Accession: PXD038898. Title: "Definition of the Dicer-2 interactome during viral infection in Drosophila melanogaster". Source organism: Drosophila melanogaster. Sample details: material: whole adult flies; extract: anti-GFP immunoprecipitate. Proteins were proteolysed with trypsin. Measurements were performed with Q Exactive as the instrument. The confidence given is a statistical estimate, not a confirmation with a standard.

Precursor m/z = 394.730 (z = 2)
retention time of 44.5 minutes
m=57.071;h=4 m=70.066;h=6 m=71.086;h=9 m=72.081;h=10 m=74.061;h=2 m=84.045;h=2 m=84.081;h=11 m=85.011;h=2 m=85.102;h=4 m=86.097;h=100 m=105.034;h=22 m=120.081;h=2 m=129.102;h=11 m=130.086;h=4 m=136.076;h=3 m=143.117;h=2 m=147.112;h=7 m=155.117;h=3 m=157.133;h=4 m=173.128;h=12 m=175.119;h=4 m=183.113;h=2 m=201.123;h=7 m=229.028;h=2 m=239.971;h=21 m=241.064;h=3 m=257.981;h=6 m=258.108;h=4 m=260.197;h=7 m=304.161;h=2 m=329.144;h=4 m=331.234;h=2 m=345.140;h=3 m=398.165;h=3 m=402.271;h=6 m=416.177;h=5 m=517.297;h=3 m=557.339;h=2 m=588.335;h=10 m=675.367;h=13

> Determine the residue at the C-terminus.
The residue is lysine (K).

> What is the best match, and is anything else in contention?
LSADAALK - 99%

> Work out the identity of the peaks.
- imm. L/I, 86.10
- y7, 675.37
- a2, 173.13
- imm. K-17, 84.08
- y1-18, 129.10
- y6, 588.34
- y1, 147.11
- b2, 201.12
- y2, 260.20
- y4, 402.27
- internal ADA, 258.11
- internal ADAA, 329.14
- y1-17, 130.09
- y5, 517.30
- internal SADA, 345.14
- y3, 331.23
- b2-18, 183.11

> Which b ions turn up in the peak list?
b2.

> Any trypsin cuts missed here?
Missed sites: 0.